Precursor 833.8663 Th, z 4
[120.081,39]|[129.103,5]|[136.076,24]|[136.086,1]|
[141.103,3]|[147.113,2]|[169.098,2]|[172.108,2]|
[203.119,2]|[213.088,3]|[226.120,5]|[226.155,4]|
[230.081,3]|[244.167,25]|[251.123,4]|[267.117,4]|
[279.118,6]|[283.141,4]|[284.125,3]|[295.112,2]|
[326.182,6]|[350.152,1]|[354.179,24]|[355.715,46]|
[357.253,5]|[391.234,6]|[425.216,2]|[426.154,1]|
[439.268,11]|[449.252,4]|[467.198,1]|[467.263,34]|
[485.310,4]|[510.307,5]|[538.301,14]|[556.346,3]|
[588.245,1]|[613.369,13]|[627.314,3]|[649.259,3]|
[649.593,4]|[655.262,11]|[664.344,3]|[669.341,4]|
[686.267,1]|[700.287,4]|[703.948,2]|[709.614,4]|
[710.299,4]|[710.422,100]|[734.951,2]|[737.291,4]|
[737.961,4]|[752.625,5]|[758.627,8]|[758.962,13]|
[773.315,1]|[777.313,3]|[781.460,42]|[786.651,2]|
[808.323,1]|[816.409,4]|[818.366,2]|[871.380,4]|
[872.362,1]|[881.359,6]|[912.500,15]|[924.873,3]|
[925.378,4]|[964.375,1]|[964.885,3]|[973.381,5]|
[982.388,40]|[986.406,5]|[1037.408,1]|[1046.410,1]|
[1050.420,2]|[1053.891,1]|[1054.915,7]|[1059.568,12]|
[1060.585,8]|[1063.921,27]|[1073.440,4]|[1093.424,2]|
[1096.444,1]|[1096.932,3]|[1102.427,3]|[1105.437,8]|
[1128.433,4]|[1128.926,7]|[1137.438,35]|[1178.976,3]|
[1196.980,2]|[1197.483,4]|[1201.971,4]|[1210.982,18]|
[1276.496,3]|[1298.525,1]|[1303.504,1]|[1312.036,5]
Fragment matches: {"y1": 147.113, "y2": 244.167, "y3": 357.253, "y5": 485.310, "y6": 556.346, "y7": 613.369, "y8": 710.422, "y8++": 355.715, "y9": 781.460, "y9++": 391.234, "y10": 912.500, "y11": 1059.568, "b2": 169.098, "b3": 284.125, "b6": 627.314, "b8": 871.380, "b9": 986.406, "b10": 1073.440, "b14++": 773.315, "b16++": 881.359, "b17++": 924.873, "b18++": 982.388, "b18+++": 655.262, "b19++": 1063.921, "b19+++": 709.614, "b20++": 1137.438, "b20+++": 758.627, "b21++": 1210.982, "b22++": 1276.496, "y1-H2O": 129.103, "y2-H2O": 226.155, "b15-NH3++": 808.323, "b18-H2O++": 973.381, "b19-H2O++": 1054.915, "b20-H2O++": 1128.433, "b20-NH3++": 1128.926, "b21-H2O++": 1201.971, "b23-NH3++": 1303.504, "a2": 141.103, "PD internal": 213.088, "APG internal": 226.120, "FM-CO internal": 251.123, "M(+15.99)F-CO internal": 267.117, "FM internal": 279.118, "PGAG internal": 283.141, "M(+15.99)F internal": 295.112, "FMA internal": 350.152, "PGAGA internal": 354.179, "M(+15.99)FM internal": 426.154, "PGAGAI internal": 467.263, "Imm-F": 120.081, "Imm-Y": 136.076, "b20+++ 13C": 758.962, "b17++ 13C": 925.378}
Peptide candidates:
  APDTNKEDDSKDNDSESDYM(+15.99)FMAPGAGAIPK (confident, 99%)
Molecular formula: C138H210N36O56S2
Precursor error: +6.8 ppm
Explained intensity: 81%
Source protein: Insulin receptor substrate 4 (IRS4, O14654)
Protein positions: 761-791
Species: Homo sapiens
Neutral mass: 3331.436 Da
Residues whose order the peaks leave open: A1-P2, T4-K6, E7-D8, K11-D14, S15-E16, G27-A28

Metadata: Species of origin: Homo sapiens. Enzyme: trypsin. MS/MS fragmentation: HCD.